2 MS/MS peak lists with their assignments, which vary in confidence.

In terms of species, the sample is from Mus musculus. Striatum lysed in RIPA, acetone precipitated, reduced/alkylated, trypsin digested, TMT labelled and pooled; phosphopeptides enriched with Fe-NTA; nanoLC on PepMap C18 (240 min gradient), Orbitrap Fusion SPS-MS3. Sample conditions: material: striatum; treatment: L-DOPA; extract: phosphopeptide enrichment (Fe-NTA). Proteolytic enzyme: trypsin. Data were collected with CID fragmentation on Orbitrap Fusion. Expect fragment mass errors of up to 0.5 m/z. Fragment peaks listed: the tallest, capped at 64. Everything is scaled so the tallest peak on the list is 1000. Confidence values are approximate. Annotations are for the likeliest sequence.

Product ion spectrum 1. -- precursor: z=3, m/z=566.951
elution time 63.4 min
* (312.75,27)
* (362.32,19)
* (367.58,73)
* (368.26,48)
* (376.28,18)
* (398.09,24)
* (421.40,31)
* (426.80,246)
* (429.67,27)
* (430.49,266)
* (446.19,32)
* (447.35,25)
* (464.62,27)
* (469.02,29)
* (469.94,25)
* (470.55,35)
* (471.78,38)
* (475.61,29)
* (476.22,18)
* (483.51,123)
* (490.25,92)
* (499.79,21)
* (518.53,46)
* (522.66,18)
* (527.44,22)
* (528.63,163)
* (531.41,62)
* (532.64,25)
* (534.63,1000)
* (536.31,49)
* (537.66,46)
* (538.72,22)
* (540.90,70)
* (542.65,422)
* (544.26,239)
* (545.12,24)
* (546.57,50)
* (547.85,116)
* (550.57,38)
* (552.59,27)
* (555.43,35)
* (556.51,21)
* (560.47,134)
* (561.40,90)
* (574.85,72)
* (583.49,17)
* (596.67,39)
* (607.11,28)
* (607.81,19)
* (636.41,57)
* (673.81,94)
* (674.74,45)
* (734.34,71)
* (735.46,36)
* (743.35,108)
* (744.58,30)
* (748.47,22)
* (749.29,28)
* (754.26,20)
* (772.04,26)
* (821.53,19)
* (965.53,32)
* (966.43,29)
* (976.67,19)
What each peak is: {"y6": 734.34, "b5^2": 426.80, "b6 +I": 965.53, "b6^2": 483.51, "y6-H3PO4": 636.41, "precursor-H3PO4^3": 534.63, "y6 iso1": 735.46}
Putative peptide: (+229.16)-QHEVEIPS(+79.97)PTPR, probability 50%; (+229.16)-QHEVEIPSPT(+79.97)PR, probability 50%
Positional isomers that this scan does not fully resolve.
Source protein: 3',5'-cyclic-AMP phosphodiesterase 4A (Pde4a, O89084)

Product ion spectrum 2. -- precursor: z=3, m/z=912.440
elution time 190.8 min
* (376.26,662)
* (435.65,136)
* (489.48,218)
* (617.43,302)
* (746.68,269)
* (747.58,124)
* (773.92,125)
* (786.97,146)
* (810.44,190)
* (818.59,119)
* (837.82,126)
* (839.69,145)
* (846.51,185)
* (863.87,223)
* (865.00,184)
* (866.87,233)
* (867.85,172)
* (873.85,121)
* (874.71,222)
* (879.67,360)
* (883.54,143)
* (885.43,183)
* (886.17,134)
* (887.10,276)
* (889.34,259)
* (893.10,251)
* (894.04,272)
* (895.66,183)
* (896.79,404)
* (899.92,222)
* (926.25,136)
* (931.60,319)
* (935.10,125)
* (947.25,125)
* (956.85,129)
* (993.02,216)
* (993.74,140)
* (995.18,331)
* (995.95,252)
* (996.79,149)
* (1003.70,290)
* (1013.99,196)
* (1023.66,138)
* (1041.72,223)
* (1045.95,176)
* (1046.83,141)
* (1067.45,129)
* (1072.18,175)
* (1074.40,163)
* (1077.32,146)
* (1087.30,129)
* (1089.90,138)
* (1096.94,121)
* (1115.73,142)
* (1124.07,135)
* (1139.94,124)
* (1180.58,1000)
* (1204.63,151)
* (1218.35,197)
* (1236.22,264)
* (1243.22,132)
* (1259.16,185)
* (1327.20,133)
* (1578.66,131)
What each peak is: {"y1 +K(+229.16)": 376.26, "y2 +L": 489.48, "y3 +Q": 617.43, "y4 +E": 746.68, "y6 +NA": 931.60, "b12": 1578.66, "b16^2": 995.18, "b18^2 +EQ": 1124.07, "b19^2 +L": 1180.58, "b14-H2O^2": 894.04, "b6 or b13^2": 846.51, "y4 iso1": 747.58}
Putative peptide: (+229.16)-SAEDLTDGSY(+79.97)DDILNAEQLK(+229.16), probability 35%; (+229.16)-SAEDLTDGS(+79.97)YDDILNAEQLK(+229.16), probability 25%; (+229.16)-SAEDLT(+79.97)DGSYDDILNAEQLK(+229.16), probability 15%; (+229.16)-S(+79.97)AEDLTDGSYDDILNAEQLK(+229.16), probability 10%
Positional isomers that this scan does not fully resolve.
Source protein: Armadillo repeat-containing protein 10 (Armc10, Q9D0L7)